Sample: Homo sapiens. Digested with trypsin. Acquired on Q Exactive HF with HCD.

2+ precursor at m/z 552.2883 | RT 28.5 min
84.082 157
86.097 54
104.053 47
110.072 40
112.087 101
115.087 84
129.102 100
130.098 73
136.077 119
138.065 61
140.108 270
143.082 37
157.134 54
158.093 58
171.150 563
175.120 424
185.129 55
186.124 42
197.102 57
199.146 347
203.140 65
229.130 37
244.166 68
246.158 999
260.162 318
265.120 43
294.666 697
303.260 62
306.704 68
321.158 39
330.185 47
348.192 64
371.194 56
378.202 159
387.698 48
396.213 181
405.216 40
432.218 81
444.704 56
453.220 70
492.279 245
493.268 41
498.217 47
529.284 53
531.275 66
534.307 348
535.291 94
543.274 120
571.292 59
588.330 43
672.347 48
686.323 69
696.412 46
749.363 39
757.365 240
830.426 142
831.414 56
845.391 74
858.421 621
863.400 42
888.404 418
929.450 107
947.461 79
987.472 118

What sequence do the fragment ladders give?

A neutral mass of 1102.562 Da follows from the precursor at m/z 552.2883 with charge 2+.

y series read C-terminus first; origin at water plus a proton (19.018):
y1 175.120: +156.102 = R
y2 246.158: +71.038 = A
y(n) 432.218: +186.060 = a gap that may be W, or A + D, or E + G (this step gives no order)
y(n) 588.330: +156.112 = R
From the end of the y ladder to the whole peptide (MH+): 515.24 = an unread stretch

b ions in order from the N-terminus, measured from a proton (1.007):
b2 199.146: +198.139 = a mass that would fit V + V
b3 330.185: +131.039 = M
b(n) 672.347: +342.162 = a gap that may be R + W (this step gives no order)
b(n) 858.421: +186.074 = a gap that may be W, or A + D, or E + G (this step gives no order)
b(n) 929.450: +71.029 = A
Subtracting water and the last b ion from MH+: 156.11 = R

Given the precursor mass, the b ion at 330.185 and the y ion at 588.330 break bonds that are 186.06 apart: a gap that may be W, or A + D, or E + G (this step gives no order)

These steps get as far as (198.139 Da)M(186.06 Da)R(186.074 Da)AR, leaving the gaps open.

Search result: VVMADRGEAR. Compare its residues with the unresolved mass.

198.139: VV, 198.137 by calculation
186.06: AD, 186.064 by calculation
186.074: GE, 186.064 by calculation
The whole peptide comes to 1102.555 Da, against 1102.562 measured.

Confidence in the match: probable, 90%
Assignments: 104.053 immonium M; 112.087 immonium R-NH3; 158.093 y1-NH3; 171.150 a2; 175.120 y1; 199.146 b2; 229.130 y2-NH3; 246.158 y2; 294.666 y5++; 330.185 b3; 387.698 y7++; 432.218 y4; 444.704 y8-NH3++; 453.220 y8++; 543.274 p-H2O++; 571.292 y5-NH3; 588.330 y5; 672.347 b6; 686.323 y6-NH3; 757.365 y7-NH3; 830.426 a8; 858.421 b8; 888.404 y8-NH3; 929.450 b9; 987.472 y9-NH3